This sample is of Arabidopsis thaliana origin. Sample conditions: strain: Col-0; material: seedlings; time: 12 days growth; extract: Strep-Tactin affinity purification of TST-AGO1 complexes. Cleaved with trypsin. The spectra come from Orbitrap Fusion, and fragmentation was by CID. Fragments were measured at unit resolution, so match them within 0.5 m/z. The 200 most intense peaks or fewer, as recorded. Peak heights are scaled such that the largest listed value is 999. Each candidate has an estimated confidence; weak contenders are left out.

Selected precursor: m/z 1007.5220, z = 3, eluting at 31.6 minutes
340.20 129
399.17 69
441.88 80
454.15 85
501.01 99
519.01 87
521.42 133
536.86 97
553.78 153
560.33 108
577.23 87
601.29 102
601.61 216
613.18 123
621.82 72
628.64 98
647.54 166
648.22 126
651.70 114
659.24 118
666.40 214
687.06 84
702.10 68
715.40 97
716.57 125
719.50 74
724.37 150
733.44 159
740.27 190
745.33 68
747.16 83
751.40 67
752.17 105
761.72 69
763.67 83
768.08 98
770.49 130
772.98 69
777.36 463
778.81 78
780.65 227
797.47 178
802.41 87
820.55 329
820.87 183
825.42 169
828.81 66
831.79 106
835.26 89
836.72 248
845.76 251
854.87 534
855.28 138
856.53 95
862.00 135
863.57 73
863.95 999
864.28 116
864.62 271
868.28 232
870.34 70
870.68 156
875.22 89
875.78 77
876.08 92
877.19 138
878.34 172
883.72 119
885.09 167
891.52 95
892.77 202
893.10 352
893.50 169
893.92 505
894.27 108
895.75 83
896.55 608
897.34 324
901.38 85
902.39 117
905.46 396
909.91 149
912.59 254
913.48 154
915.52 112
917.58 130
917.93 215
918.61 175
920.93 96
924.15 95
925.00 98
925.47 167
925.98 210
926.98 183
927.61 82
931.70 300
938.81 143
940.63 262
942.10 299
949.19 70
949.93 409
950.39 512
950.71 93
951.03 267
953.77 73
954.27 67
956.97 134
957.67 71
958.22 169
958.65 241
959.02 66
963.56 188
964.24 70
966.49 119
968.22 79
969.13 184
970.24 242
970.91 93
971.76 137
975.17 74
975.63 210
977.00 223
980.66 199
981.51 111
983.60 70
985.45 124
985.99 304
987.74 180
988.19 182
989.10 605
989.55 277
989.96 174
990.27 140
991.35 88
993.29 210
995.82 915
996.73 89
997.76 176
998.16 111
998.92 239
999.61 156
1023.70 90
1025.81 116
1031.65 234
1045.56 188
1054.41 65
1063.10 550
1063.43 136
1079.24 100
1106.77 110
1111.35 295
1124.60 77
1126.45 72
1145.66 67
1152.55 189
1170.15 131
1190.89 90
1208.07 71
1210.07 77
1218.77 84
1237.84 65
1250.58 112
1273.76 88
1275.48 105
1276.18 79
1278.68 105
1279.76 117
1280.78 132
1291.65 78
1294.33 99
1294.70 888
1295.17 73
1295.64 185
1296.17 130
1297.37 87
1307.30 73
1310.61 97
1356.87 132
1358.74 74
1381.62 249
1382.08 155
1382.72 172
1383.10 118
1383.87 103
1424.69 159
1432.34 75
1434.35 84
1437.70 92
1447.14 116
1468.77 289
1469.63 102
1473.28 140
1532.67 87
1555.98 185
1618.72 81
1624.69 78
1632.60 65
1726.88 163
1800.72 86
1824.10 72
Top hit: KQQQQRPATTVAGASSSPAETPSVAAAPQR
Certainty: fairly high, 90%
PTMs: none
Elemental formula: C125H210N42O45
Calculated mass: 3019.5435 Da
Error: +0.2 ppm
Cleavages seen: 11 of 29
Order not fixed by the main ion series: K1-Q5, P7-T10, V11-S15, P22-Q29
Assigned peaks: y9 at 896.55, y10 +T at 997.76, y11 +E at 1126.45, y13 +PA at 1294.70, y14 +S at 1381.62, y15 +S at 1468.77, y20^2 at 927.61, y25^2 at 1190.89, b6 at 797.47, b6^2 at 399.17, b15^2 at 777.36, b16^2 +S at 820.55, b17 +S at 1726.88, b17^2 at 863.95, b18 +P at 1824.10, b18^2 at 912.59, b21^2 +AET at 1063.10, b29^3 at 949.93, b17-H2O^2 at 854.87, y15 13C at 1469.63